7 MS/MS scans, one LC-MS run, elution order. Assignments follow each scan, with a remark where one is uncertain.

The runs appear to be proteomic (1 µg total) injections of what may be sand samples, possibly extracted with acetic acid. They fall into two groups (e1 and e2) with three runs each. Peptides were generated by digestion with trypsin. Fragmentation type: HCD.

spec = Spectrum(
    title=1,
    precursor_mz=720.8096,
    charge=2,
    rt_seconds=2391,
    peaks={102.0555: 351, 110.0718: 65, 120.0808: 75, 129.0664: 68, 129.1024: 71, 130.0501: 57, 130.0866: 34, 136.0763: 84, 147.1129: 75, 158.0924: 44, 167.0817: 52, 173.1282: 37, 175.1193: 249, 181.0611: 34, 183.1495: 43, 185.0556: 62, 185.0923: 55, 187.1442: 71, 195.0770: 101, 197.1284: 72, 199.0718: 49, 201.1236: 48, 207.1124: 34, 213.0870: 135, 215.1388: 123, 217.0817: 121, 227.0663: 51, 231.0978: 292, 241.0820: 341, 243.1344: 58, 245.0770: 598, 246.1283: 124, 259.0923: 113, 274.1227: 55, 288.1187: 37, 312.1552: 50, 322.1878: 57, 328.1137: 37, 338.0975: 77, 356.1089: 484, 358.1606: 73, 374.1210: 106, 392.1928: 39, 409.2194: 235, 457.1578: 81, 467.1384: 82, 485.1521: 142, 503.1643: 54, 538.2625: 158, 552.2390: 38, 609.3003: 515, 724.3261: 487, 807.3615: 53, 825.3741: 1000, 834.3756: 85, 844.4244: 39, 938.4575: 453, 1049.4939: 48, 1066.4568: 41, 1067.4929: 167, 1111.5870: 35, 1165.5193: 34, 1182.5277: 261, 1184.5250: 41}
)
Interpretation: EEDELTDAESFR
Conf.: 0.99
Calculated mass: 1439.6052 Da
Intensity explained: 79%
Residues the ladder does not order: none
Matched peaks:
a(1): 102.0555
imm. F: 120.0808
y(1)-NH3: 158.0924
y(1): 175.1193
int LT-CO: 187.1442
int LT-H2O: 197.1284
int TD-H2O: 199.0718
int LT: 215.1388
int TD: 217.0817
int ED-H2O: 227.0663
a(2): 231.0978
b(2)-H2O: 241.0820
int EL: 243.1344
int ED: 245.0770
b(2): 259.0923
int TDA: 288.1187
y(2): 322.1878
b(3)-H2O: 356.1089
int DEL: 358.1606
b(3): 374.1210
y(3)-NH3: 392.1928
y(3): 409.2194
b(4)-H2O: 485.1521
b(4): 503.1643
y(4): 538.2625
y(5): 609.3003
y(6): 724.3261
y(7)-H2O: 807.3615
y(7): 825.3741
y(8): 938.4575
y(9)-H2O: 1049.4939
y(9): 1067.4929
y(10): 1182.5277

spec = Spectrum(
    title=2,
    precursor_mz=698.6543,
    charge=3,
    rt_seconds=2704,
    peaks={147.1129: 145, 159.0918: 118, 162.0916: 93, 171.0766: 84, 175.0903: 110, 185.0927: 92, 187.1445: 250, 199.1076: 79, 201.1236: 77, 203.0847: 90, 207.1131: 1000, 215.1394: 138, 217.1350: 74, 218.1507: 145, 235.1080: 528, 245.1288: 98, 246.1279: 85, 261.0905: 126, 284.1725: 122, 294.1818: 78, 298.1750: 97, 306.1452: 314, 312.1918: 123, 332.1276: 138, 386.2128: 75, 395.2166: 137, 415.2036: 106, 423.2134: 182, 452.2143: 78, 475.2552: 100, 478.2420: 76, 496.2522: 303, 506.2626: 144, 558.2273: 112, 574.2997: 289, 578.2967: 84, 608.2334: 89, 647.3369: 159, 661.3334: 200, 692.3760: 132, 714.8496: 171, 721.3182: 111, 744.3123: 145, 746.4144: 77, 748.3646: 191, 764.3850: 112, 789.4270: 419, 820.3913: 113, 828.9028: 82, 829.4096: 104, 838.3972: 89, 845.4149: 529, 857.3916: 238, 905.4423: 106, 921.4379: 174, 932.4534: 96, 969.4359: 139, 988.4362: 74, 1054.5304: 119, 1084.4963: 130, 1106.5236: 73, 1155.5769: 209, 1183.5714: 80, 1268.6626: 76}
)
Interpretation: YEHQWLMSSSPSSPSGWK
Conf.: 0.99
Calculated mass: 2092.9313 Da
Intensity explained: 24%
Residues the ladder does not order: Y1-Q4, P14-W17
Matched peaks:
y(1): 147.1129
imm. W: 159.0918
y(8)^2: 423.2134
b(4): 558.2273
y(5): 574.2997
y(6): 661.3334
b(5): 744.3123
y(7): 748.3646
y(8): 845.4149
b(6): 857.3916
y(9): 932.4534
b(7): 988.4362
y(11): 1106.5236
Likely co-fragmented peptide: SFAMEVC[Carbamidomethyl]LTGNHVTAQEAK (3+, m/z 698.33): y(2) 218.1507, b(2) 235.1080, b(3) 306.1452, y(4) 475.2552, y(6) 647.3369, y(10) 1054.5304, y(11) 1155.5769, y(12) 1268.6626

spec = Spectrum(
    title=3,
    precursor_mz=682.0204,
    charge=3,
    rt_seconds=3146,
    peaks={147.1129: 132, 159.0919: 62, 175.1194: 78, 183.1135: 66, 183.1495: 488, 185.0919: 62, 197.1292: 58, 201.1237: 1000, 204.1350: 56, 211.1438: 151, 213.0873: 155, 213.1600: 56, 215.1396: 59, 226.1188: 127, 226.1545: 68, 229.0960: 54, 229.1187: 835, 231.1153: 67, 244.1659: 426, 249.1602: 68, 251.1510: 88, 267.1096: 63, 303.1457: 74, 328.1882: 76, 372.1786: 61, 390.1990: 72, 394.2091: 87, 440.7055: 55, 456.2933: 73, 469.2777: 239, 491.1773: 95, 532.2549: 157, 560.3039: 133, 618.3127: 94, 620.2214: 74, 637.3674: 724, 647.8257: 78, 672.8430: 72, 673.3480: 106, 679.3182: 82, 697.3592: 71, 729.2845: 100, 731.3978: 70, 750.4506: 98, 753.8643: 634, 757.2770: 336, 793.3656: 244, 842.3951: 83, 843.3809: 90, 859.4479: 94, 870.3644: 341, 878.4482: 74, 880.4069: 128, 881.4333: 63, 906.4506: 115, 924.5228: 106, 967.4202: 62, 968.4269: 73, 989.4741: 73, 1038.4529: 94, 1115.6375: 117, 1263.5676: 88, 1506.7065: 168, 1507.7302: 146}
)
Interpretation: DLVPIPDYDEHIPAPQPK
Conf.: 0.99
Calculated mass: 2043.0313 Da
Intensity explained: 61%
Residues the ladder does not order: D1-L2, P4-I5, P6-D7, Y8-H11, P13-A14, P15-Q16
Matched peaks:
y(1): 147.1129
int PI-CO: 183.1495
int PD-CO: 185.0919
int VP: 197.1292
a(2): 201.1237
int PI: 211.1438
int PD: 213.0873
int LV: 213.1600
int PQ: 226.1188
y(2)-H2O: 226.1545
b(2): 229.1187
y(2): 244.1659
int HI: 251.1510
int EH: 267.1096
b(3): 328.1882
int PAPQ: 394.2091
y(4): 469.2777
int PDYD: 491.1773
int PDYDE: 620.2214
y(6): 637.3674
y(11)^2: 647.8257
y(7): 750.4506
y(13)^2: 753.8643
int PDYDEH: 757.2770

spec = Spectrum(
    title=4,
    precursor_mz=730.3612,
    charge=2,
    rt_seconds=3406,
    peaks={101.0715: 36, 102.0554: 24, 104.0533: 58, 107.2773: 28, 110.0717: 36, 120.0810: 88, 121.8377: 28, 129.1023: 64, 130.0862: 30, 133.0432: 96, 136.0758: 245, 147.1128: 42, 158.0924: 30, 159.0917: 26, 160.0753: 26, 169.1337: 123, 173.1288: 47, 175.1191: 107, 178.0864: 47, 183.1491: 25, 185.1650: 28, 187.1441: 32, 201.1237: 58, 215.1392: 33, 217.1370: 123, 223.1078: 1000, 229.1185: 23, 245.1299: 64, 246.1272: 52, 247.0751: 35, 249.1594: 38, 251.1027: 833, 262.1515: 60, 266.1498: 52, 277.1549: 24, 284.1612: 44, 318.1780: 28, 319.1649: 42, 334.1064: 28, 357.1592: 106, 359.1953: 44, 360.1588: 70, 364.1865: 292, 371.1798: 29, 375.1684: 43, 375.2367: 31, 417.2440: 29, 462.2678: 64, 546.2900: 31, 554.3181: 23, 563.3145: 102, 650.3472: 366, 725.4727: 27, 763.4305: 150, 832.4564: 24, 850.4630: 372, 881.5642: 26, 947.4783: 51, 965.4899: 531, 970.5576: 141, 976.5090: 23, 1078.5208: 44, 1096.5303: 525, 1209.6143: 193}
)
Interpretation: SYLMDSLSTSLSR
Conf.: 0.99
Calculated mass: 1458.7024 Da
Intensity explained: 78%
Residues the ladder does not order: S1-Y2
Matched peaks:
imm. M: 104.0533
imm. Y: 136.0758
y(1)-NH3: 158.0924
int SL-CO: 173.1288
y(1): 175.1191
int SL: 201.1237
int LM-CO: 217.1370
a(2): 223.1078
int LM: 245.1299
int MD: 247.0751
int YL-CO: 249.1594
b(2): 251.1027
y(2): 262.1515
int YL: 277.1549
int MDS: 334.1064
int LMD: 360.1588
b(3): 364.1865
y(3): 375.2367
y(4): 462.2678
y(5)-NH3: 546.2900
y(5): 563.3145
y(6): 650.3472
y(7): 763.4305
y(8)-H2O: 832.4564
y(8): 850.4630
y(9)-H2O: 947.4783
y(9): 965.4899
y(10)-H2O: 1078.5208
y(10): 1096.5303
y(11): 1209.6143
Likely co-fragmented peptide: LTC[Carbamidomethyl]IPTLLEVGNK (2+, m/z 729.41): y(1) 147.1128, b(2) 215.1392, y(3) 318.1780, b(3) 375.1684, y(4) 417.2440, y(9) 970.5576

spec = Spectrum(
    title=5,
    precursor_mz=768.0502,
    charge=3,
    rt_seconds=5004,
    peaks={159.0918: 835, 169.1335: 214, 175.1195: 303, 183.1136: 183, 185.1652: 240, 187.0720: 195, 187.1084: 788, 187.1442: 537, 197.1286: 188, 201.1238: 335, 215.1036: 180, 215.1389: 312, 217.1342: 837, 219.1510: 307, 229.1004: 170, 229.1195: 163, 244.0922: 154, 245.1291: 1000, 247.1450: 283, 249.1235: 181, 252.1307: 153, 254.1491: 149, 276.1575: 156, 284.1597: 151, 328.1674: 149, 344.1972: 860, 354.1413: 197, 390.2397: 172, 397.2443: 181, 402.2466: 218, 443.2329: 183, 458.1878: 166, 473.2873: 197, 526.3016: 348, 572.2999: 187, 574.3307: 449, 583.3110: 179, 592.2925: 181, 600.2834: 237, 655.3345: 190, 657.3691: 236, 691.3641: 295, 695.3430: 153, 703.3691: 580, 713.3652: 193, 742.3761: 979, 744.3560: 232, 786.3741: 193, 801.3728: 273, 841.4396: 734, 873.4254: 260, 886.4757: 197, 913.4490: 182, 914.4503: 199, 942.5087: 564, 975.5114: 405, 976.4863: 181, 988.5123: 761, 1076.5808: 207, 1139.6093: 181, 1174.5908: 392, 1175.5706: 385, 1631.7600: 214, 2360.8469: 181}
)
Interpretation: DVPFVIDGDGLWFVSEHIEK
Conf.: 0.90
Calculated mass: 2301.1317 Da
Intensity explained: 34%
Residues the ladder does not order: D1-V2, P3-I6, D7-L11, H17-I18, E19-K20
Matched peaks:
imm. W: 159.0918
a(2): 187.1084
b(2): 215.1036
y(2): 276.1575
a(3): 284.1597
int VPF: 344.1972
int SEH: 354.1413
y(4): 526.3016
y(5): 655.3345
y(6): 742.3761
y(7): 841.4396
y(16)-H2O^2: 913.4490
y(8): 988.5123
y(9): 1174.5908
y(14): 1631.7600

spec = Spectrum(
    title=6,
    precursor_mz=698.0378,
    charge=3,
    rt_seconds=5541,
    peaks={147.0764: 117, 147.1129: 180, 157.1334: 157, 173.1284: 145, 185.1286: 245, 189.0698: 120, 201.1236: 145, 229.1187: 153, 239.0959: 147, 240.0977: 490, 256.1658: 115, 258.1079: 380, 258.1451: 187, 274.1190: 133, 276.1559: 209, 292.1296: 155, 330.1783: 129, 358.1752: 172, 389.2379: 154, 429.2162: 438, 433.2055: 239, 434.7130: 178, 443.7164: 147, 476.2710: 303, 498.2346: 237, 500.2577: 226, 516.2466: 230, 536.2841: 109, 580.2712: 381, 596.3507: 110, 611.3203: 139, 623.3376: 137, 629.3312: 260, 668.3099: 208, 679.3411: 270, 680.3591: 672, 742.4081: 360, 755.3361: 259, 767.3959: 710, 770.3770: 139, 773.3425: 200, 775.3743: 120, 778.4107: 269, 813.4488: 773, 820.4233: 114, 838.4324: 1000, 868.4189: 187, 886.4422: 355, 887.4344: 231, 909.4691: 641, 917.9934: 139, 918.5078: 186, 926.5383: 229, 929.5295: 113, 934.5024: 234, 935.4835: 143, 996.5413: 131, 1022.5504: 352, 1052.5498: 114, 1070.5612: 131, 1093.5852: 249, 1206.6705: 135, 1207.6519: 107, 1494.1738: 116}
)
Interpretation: EQPPYASILALAASGFSLEK
Conf.: 0.99
Calculated mass: 2091.0888 Da
Intensity explained: 62%
Residues the ladder does not order: E1-Q2, P3-S7
Matched peaks:
y(1): 147.1129
int LA-CO: 157.1334
int SI-CO: 173.1284
int LA: 185.1286
int SI: 201.1236
b(2)-H2O: 240.0977
int ALA: 256.1658
b(2): 258.1079
y(2)-H2O: 258.1451
int SGF-H2O: 274.1190
y(2): 276.1559
int SGF: 292.1296
int PPY: 358.1752
y(3): 389.2379
int PPYA: 429.2162
y(4): 476.2710
int PPYAS: 516.2466
y(5): 623.3376
int PPYASI: 629.3312
b(6)-H2O: 668.3099
y(6): 680.3591
b(7)-H2O: 755.3361
y(7): 767.3959
b(7): 773.3425
y(8)-H2O: 820.4233
y(8): 838.4324
b(8)-H2O: 868.4189
b(8): 886.4422
y(9): 909.4691
y(18)^2: 917.9934
y(10): 1022.5504
b(10)-H2O: 1052.5498
b(10): 1070.5612
y(11): 1093.5852
y(12): 1206.6705

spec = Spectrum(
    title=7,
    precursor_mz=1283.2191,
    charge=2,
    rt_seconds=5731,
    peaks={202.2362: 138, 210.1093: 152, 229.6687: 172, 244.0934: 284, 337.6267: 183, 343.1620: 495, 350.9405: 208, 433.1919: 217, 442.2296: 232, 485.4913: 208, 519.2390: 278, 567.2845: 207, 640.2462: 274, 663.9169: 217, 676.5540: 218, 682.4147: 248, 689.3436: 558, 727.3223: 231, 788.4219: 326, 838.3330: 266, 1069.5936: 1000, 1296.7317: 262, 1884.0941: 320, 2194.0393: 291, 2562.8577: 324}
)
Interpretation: VNEVIGAAQLSTSLLPAIVGLAEDGK
Conf.: 0.60
Matched peaks:
b(3): 343.1620
b(4): 442.2296
y(5): 519.2390
y(7): 689.3436
y(8): 788.4219
y(11): 1069.5936